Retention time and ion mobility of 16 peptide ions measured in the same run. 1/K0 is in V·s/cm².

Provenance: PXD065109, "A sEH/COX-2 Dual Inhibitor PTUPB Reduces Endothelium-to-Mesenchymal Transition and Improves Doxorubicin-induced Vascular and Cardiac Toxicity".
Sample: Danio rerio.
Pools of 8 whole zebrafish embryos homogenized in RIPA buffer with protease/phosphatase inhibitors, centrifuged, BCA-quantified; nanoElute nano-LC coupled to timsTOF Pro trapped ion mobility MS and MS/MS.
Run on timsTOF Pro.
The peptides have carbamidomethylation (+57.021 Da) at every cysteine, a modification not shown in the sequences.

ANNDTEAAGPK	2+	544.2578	12.2	0.805
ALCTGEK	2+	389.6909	14.9	0.710
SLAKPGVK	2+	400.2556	18.6	0.765
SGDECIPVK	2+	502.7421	24.4	0.786
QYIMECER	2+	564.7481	25.7	0.880
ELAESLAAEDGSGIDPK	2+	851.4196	51.3	1.042
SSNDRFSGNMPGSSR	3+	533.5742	23.5	0.736
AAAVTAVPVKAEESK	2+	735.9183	26.1	1.039
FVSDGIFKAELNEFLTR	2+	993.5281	68.4	1.186
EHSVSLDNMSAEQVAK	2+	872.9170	59.8	1.042
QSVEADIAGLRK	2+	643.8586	62.9	0.930
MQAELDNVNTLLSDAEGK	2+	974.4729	62.3	1.122
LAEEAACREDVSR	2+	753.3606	21.2	0.972
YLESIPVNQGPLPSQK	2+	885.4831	55.6	1.057
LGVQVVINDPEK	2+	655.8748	56.6	0.913
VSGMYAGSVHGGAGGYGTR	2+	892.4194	59.9	1.109